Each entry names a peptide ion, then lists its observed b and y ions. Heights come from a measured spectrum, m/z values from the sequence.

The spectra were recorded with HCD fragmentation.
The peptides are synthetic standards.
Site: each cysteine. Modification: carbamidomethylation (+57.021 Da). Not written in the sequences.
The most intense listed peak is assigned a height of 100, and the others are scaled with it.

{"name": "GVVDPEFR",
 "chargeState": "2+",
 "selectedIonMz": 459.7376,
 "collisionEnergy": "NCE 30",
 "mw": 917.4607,
 "peaks": {"762.378": [20, "y6"], "663.310": [18, "y5"], "548.283": [100, "y4"], "451.230": [3, "y3"], "332.158": [2, "y5(2+)"], "322.187": [12, "y2"], "274.645": [24, "y4(2+)"], "256.166": [4, "b3"], "175.119": [4, "y1"], "157.097": [18, "b2"]}}

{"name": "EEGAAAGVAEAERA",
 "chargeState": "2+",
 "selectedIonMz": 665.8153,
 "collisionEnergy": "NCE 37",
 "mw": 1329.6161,
 "peaks": {"1072.538": [28, "y12"], "1015.517": [10, "y11"], "944.480": [59, "y10"], "873.442": [80, "y9"], "802.405": [100, "y8"], "745.384": [17, "y7"], "646.315": [58, "y6"], "575.278": [19, "y5"], "458.188": [2, "b5"], "446.236": [27, "y4"], "387.151": [5, "b4"], "375.199": [8, "y3"], "316.114": [13, "b3"], "259.092": [10, "b2"], "246.156": [14, "y2"]}}

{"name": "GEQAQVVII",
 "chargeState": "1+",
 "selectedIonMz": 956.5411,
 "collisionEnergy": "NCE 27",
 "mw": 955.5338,
 "peaks": {"825.446": [35, "b8"], "712.362": [82, "b7"], "613.294": [100, "b6"], "571.381": [4, "y5"], "514.226": [35, "b5"], "386.167": [38, "b4"], "315.130": [37, "b3"], "245.186": [3, "y2"], "187.071": [9, "b2"]}}

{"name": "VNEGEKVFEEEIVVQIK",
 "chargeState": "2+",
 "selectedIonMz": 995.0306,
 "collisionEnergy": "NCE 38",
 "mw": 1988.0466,
 "peaks": {"1502.737": [14, "b13"], "1403.669": [39, "b12"], "1332.741": [14, "y11"], "1290.585": [77, "b11"], "1161.542": [21, "b10"], "1086.604": [17, "y9"], "1032.500": [14, "b9"], "903.457": [16, "b8"], "756.389": [81, "b7"], "657.320": [37, "b6"], "645.796": [56, "b11(2+)"], "586.392": [49, "y5"], "581.275": [17, "b10(2+)"], "529.225": [43, "b5"], "487.324": [80, "y4"], "388.255": [47, "y3"], "343.161": [14, "b3"], "260.197": [77, "y2"], "214.119": [79, "b2"], "147.113": [100, "y1"]}}

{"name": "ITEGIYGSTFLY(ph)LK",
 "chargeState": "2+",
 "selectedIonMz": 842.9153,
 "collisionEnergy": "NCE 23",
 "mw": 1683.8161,
 "peaks": {"1571.739": [2, "y13"], "1470.692": [7, "y12"], "1425.634": [3, "b12"], "1341.649": [20, "y11"], "1284.628": [7, "y10"], "1182.604": [3, "b11"], "1171.543": [100, "y9"], "1008.480": [57, "y8"], "951.459": [14, "y7"], "864.427": [9, "y6"], "786.373": [13, "y13(2+)"], "763.379": [11, "y5"], "735.849": [16, "y12(2+)"], "734.372": [2, "b7"], "677.350": [11, "b6"], "616.311": [6, "y4"], "586.275": [3, "y9(2+)"], "514.287": [25, "b5"], "503.227": [14, "y3"], "401.203": [31, "b4"], "344.182": [3, "b3"], "260.197": [10, "y2"], "215.139": [12, "b2"], "147.113": [3, "y1"]}}

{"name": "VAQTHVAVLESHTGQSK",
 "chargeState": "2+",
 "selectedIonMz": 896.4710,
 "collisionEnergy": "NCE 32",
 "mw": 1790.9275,
 "peaks": {"1493.771": [12, "y14"], "1392.723": [23, "y13"], "1373.717": [3, "b13"], "1272.670": [5, "b12"], "1255.664": [50, "y12"], "1156.596": [100, "y11"], "1135.611": [5, "b11"], "1085.559": [34, "y10"], "1048.579": [12, "b10"], "986.490": [40, "y9"], "919.536": [12, "b9"], "873.406": [24, "y8"], "846.937": [15, "y16(2+)"], "823.418": [8, "b16(2+)"], "811.418": [9, "y15(2+)"], "806.452": [27, "b8"], "779.902": [14, "b15(2+)"], "747.389": [16, "y14(2+)"], "744.363": [30, "y7"], "715.873": [4, "b14(2+)"], "707.383": [32, "b7"], "696.865": [21, "y13(2+)"], "687.362": [4, "b13(2+)"], "657.331": [15, "y6"], "636.346": [57, "b6"], "537.278": [54, "b5"], "520.273": [29, "y5"], "419.225": [19, "y4"], "400.219": [8, "b4"], "362.203": [4, "y3"], "299.171": [12, "b3"], "234.145": [7, "y2"], "171.113": [4, "b2"], "147.113": [1, "y1"]}}

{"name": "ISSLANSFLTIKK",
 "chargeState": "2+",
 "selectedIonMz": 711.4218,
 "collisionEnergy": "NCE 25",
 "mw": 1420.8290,
 "peaks": {"1308.752": [12, "y12"], "1275.731": [1, "b12"], "1221.720": [24, "y11"], "1147.636": [3, "b11"], "1134.688": [12, "y10"], "1034.552": [2, "b10"], "1021.604": [68, "y9"], "950.567": [59, "y8"], "836.524": [21, "y7"], "820.420": [2, "b8"], "749.492": [14, "y6"], "673.352": [3, "b7"], "654.880": [92, "y12(2+)"], "611.364": [100, "y11(2+)"], "602.424": [9, "y5"], "586.320": [5, "b6"], "567.848": [20, "y10(2+)"], "511.306": [7, "y9(2+)"], "489.340": [23, "y4"], "475.787": [2, "y8(2+)"], "472.277": [11, "b5"], "401.239": [8, "b4"], "388.292": [11, "y3"], "288.155": [21, "b3"], "275.208": [26, "y2"], "201.123": [30, "b2"], "147.113": [16, "y1"]}}

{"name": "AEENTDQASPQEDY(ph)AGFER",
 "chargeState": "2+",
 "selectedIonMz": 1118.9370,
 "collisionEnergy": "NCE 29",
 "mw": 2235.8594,
 "peaks": {"1692.654": [3, "y14"], "1449.568": [19, "y12"], "1378.531": [47, "y11"], "1291.499": [100, "y10"], "1066.388": [2, "y8"], "954.376": [2, "y16(2+)"], "946.375": [11, "b9"], "937.345": [9, "y7"], "859.343": [10, "b8"], "822.318": [9, "y6"], "788.306": [3, "b7"], "660.247": [6, "b6"], "646.253": [2, "y10(2+)"], "579.289": [8, "y5"], "545.220": [8, "b5"], "508.251": [10, "y4"], "304.162": [6, "y2"], "201.087": [3, "b2"], "175.119": [2, "y1"]}}

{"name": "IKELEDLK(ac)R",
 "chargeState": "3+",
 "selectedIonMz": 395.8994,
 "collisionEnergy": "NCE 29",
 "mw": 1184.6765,
 "peaks": {"944.505": [13, "y7"], "815.462": [16, "y6"], "728.383": [12, "b6"], "702.378": [14, "y5"], "613.356": [2, "b5"], "573.336": [68, "y4"], "536.803": [38, "y8(2+)"], "484.313": [3, "b4"], "458.309": [55, "y3"], "371.229": [18, "b3"], "364.695": [3, "b6(2+)"], "345.224": [100, "y2"], "287.171": [3, "y4(2+)"], "242.186": [7, "b2"], "229.658": [13, "y3(2+)"], "175.119": [25, "y1"]}}

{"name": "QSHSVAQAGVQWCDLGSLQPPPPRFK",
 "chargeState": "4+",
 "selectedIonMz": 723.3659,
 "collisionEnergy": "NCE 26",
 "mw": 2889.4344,
 "peaks": {"1093.538": [6, "b11"], "1077.052": [9, "y19(2+)"], "1075.508": [6, "b20(2+)"], "1041.533": [9, "y18(2+)"], "1013.022": [6, "y17(2+)"], "965.480": [26, "b10"], "963.488": [41, "y16(2+)"], "899.459": [68, "y15(2+)"], "866.411": [41, "b9"], "838.493": [100, "y7"], "809.390": [6, "b8"], "806.419": [35, "y14(2+)"], "741.441": [26, "y6"], "738.353": [15, "b7"], "726.404": [9, "y13(2+)"], "718.370": [6, "y19(3+)"], "668.890": [9, "y12(2+)"], "644.388": [12, "y5"], "640.313": [6, "b12(2+)"], "612.348": [6, "y11(2+)"], "610.294": [18, "b6"], "599.975": [6, "y15(3+)"], "547.273": [6, "b11(2+)"], "483.244": [9, "b10(2+)"], "433.709": [26, "b9(2+)"], "419.750": [38, "y7(2+)"], "405.199": [6, "b8(2+)"], "369.680": [18, "b7(2+)"], "216.098": [3, "b2"], "147.113": [6, "y1"]}}

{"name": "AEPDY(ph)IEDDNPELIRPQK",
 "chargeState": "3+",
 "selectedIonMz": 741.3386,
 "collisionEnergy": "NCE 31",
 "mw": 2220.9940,
 "peaks": {"1453.728": [6, "y12"], "1011.464": [37, "y16(2+)"], "980.589": [63, "y8"], "962.938": [26, "y15(2+)"], "905.425": [18, "y14(2+)"], "883.536": [24, "y7"], "783.910": [10, "y13(2+)"], "754.493": [65, "y6"], "727.368": [20, "y12(2+)"], "641.409": [57, "y5"], "605.333": [12, "y10(2+)"], "547.819": [10, "y9(2+)"], "528.325": [47, "y4"], "490.798": [100, "y8(2+)"], "372.224": [24, "y3"], "201.087": [31, "b2"], "147.113": [35, "y1"]}}

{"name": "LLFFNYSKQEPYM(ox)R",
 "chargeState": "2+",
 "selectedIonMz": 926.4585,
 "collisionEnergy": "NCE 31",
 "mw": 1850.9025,
 "peaks": {"1625.742": [6, "y12"], "1478.673": [10, "y11"], "1331.605": [18, "y10"], "1270.647": [17, "b10"], "1217.562": [20, "y9"], "1141.604": [8, "b9"], "1054.499": [37, "y8"], "967.467": [16, "y7"], "885.451": [6, "b7"], "869.917": [9, "y13(2+)"], "839.372": [31, "y6"], "813.375": [36, "y12(2+)"], "798.419": [9, "b6"], "739.840": [26, "y11(2+)"], "711.313": [23, "y5"], "666.306": [16, "y10(2+)"], "635.355": [5, "b5"], "609.285": [5, "y9(2+)"], "582.270": [63, "y4"], "527.753": [5, "y8(2+)"], "521.312": [4, "b4"], "374.244": [47, "b3"], "227.175": [100, "b2"], "175.119": [30, "y1"]}}

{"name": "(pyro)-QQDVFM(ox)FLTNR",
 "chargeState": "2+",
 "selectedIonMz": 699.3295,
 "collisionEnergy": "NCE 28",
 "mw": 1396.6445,
 "peaks": {"1158.561": [4, "y9"], "1043.534": [4, "y8"], "944.466": [98, "y7"], "895.365": [4, "b7"], "797.397": [52, "y6"], "748.297": [27, "b6"], "650.362": [66, "y5"], "601.262": [38, "b5"], "579.784": [1, "y9(2+)"], "522.271": [2, "y8(2+)"], "503.294": [41, "y4"], "472.737": [18, "y7(2+)"], "454.193": [61, "b4"], "399.202": [2, "y6(2+)"], "390.210": [69, "y3"], "355.125": [100, "b3"], "289.162": [20, "y2"], "240.098": [20, "b2"], "175.119": [8, "y1"]}}